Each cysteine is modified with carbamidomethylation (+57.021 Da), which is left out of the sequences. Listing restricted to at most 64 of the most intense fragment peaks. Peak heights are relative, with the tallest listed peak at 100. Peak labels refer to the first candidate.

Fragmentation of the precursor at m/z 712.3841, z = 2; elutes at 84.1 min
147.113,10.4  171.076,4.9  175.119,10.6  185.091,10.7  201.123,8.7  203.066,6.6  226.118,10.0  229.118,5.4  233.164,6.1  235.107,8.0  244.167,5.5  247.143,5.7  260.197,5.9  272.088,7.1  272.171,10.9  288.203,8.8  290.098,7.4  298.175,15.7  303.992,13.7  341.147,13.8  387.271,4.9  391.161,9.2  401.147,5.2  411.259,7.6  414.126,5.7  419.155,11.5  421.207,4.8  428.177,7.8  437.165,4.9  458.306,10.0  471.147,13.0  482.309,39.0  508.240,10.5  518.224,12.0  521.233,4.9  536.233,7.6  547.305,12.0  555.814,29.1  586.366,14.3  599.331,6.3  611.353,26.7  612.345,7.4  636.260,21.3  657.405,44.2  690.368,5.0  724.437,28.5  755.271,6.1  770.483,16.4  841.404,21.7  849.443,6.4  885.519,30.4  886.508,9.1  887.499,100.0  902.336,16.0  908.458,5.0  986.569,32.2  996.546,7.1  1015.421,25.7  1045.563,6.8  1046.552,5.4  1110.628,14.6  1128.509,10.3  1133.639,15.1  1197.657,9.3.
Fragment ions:
* 175.119 = y1 +R
* 288.203 = y2 +L
* 387.271 = y3 +V
* 458.306 = y4 +A
* 586.366 = y5 +Q
* 657.405 = y6 +A
* 770.483 = y7 +I
* 885.519 = y8 +D
* 1110.628 = y10 +PQ
* 555.814 = y10(2+)
* 1197.657 = y11 +S
* 599.331 = y11(2+)
* 996.546 = y9-17
* 547.305 = y10-17(2+)
* 521.233 = b5-18
* 636.260 = b6-18
* 341.147 = internal PQD
* 428.177 = internal SPQD
First choice: EPSPQDIAQAVLR, 99%
Modifications: none
Elemental formula: C61H102N18O21
Precursor mass error: +4.9 ppm
Share of listed intensity explained: 31%
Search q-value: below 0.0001
From protein: E3 ubiquitin-protein ligase RNF213 (LOC509283, A0A3Q1LV49)
Taxon: Bos taurus
Neutral mass: 1422.754 Da
Residues the ladder does not order: E1-P2, P4-Q5

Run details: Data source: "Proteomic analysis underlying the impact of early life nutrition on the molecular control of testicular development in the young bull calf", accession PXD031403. The sample was taken from Bos taurus. Sample details: material: testes parenchyma. Proteins were cut into peptides with trypsin. The spectra come from Q Exactive, and fragmentation was by HCD.